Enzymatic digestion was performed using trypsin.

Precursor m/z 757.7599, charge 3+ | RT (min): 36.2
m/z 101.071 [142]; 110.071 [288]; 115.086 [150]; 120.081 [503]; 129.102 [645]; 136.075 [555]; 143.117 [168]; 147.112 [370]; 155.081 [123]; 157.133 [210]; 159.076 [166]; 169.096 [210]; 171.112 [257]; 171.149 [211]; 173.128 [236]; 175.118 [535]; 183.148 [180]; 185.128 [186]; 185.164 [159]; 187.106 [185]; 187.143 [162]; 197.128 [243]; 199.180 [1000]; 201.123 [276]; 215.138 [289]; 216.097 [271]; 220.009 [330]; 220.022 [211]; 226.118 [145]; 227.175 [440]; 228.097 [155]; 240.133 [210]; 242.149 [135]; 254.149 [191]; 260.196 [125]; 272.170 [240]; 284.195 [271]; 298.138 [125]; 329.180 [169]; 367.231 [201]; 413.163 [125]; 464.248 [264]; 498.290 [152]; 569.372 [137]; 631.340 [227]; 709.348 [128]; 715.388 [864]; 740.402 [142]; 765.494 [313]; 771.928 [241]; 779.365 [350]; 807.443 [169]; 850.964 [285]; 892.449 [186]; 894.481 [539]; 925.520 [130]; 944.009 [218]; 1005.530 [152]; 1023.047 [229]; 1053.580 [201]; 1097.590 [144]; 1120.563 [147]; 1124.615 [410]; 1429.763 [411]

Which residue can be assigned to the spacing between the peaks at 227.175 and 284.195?
Taking the difference yields 57.020, in agreement with glycine (G), residue mass 57.021.

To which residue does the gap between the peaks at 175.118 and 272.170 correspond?
Taking the difference yields 97.052, in agreement with proline (P), residue mass 97.053.

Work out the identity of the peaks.
175.118 (y1) | 272.170 (y2) | 569.372 (y5) | 765.494 (y7) | 925.520 (y8) | 1053.580 (y9) | 1124.615 (y10) | 631.340 (y11^2+) | 1429.763 (y13) | 715.388 (y13^2+) | 771.928 (y14^2+) | 807.443 (y15^2+) | 850.964 (y16^2+) | 894.481 (y17^2+) | 944.009 (y18^2+) | 1023.047 (y20^2+) | 227.175 (b2) | 284.195 (b3) | 367.231 (b4-H2O) | 199.180 (a2) | 143.117 (internal-LG-CO) | 157.133 (internal-AL-CO) | 159.076 (internal-GT) | 169.096 (internal-PA) | 171.112 (internal-LG) | 173.128 (internal-TV-CO) | 185.128 (internal-AL) | 187.106 (internal-VS) | 197.128 (internal-PV) | 201.123 (internal-TV) | 101.071 (imm(Q)) | 110.071 (imm(H))

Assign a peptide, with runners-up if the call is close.
LLGTVSSALPAHAQC(+57.02)PVVVVPR
Posterior probability: 99%